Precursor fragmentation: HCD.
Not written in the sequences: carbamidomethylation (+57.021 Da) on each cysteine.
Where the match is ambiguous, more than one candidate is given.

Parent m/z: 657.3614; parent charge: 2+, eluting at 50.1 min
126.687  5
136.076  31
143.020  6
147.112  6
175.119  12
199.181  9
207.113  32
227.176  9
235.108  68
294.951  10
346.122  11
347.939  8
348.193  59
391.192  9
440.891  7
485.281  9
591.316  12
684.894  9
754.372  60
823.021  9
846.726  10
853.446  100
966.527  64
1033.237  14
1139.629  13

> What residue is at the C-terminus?
Residue: arginine (R).

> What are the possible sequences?
AYLIVYSITDR, 0.99

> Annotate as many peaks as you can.
imm. Y: 136.076
y1+: 175.119
int(LI-CO): 199.181
a2+: 207.113
int(LI): 227.176
b2+: 235.108
b3+: 348.193
y3+: 391.192
y5+: 591.316
y6+: 754.372
y7+: 853.446
y8+: 966.527

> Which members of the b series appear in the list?
b2 and b3.